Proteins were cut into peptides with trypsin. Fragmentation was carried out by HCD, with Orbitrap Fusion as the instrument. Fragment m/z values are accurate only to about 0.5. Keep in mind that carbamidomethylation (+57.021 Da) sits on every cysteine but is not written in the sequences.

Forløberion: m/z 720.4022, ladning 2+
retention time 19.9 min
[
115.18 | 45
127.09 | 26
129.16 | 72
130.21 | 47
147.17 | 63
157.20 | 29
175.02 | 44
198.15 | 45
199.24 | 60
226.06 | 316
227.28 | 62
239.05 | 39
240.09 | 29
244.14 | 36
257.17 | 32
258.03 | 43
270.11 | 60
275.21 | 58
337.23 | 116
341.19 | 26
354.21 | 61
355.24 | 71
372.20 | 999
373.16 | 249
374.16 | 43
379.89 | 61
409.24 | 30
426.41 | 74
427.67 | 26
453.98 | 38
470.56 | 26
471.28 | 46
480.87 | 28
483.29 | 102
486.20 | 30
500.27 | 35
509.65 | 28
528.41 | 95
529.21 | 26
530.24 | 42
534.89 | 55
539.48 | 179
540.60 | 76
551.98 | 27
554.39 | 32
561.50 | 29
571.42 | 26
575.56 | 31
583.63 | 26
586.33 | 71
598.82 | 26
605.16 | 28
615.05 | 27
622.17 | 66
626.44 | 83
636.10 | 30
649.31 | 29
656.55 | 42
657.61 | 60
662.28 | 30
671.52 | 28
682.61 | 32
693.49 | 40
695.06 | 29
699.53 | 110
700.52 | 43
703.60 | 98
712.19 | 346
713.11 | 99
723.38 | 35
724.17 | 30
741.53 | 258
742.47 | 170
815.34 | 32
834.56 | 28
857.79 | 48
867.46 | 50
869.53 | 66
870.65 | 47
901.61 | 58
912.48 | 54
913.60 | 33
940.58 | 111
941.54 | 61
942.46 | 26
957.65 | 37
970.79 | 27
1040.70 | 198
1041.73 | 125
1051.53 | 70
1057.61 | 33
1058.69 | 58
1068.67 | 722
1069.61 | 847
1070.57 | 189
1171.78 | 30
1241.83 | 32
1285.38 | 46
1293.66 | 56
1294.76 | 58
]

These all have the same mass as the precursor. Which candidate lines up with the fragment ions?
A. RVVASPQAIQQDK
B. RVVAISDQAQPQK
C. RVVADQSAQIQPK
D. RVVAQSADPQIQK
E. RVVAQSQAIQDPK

The answer is B.

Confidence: 0.99
Fragment annotation:
y_3	372.20
b_10	1068.67
b_7	741.53
y_3 iso1	373.16
a_10	1040.70
b_5	539.48
b_3-H2O	337.23
b_9	940.58
y_6	699.53
y_4-NH3	483.29
b_6	626.44
b_5 iso1	540.60
b_4	426.41
b_8	869.53
y_1	147.17
b_9 iso1	941.54
y_8	901.61
y_2	275.21
b_8 iso1	870.65
y_6 iso1	700.52
y_4	500.27
y_5-NH3	554.39
y_5	571.42